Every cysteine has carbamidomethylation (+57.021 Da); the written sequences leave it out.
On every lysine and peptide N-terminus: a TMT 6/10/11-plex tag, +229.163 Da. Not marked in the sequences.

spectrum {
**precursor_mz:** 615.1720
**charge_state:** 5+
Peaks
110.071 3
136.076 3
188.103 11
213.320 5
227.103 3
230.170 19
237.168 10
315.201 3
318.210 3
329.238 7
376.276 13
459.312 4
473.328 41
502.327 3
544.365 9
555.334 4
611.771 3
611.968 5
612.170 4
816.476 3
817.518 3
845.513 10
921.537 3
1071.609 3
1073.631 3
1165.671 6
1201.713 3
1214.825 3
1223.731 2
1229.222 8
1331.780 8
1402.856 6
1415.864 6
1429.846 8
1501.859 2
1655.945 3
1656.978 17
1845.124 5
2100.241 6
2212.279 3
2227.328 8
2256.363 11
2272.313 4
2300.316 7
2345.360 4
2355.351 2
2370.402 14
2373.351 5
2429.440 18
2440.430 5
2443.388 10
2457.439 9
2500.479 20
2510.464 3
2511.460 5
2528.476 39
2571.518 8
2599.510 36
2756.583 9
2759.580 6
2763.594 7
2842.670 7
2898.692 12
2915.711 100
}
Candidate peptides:
1. EKEPEKLDKLENSAAPK [99%]
Mass error: -0.5 ppm; Bonds covered: 9 of 16; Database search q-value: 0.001; From protein: Splicing factor 3B subunit 2 (SF3B2, Q13435); Residues: 404-420; Protein's organism: Homo sapiens; Order not fixed by the main ion series: E1-E3, P4-E5, K6-D8, K9-E11
Fragment ions:
227.103	internal-EP
230.170	tag ion
237.168	y2++
376.276	y1
473.328	y2
544.365	y3
611.771	prec-NH3^5
611.968	prec-NH3^5 iso1
612.170	prec-NH3^5 iso2
816.476	y6
817.518	a3
845.513	b3
1071.609	b5
1229.222	b13++
1415.864	y9
1656.978	b8
2227.328	y14
2256.363	b11
2370.402	b12
2429.440	a13
2440.430	b13-NH3
2457.439	b13
2500.479	a14
2510.464	b14-H2O
2511.460	b14-NH3
2528.476	b14
2571.518	a15
2599.510	b15

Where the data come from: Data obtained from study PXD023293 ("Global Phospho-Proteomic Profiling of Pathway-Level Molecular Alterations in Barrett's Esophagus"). Sample species: Homo sapiens. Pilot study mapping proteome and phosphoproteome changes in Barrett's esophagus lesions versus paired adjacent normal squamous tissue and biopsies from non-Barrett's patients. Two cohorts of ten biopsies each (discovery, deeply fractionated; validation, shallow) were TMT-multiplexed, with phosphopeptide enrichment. Sample details: material: esophageal biopsy; multiplexed: Barrett's esophagus, paired adjacent normal and non-Barrett's control biopsies. Peptides were produced with trypsin as the protease. Run on Q Exactive HF-X. Multiply charged fragments may be listed at their singly charged m/z, since the data were charge-deconvoluted.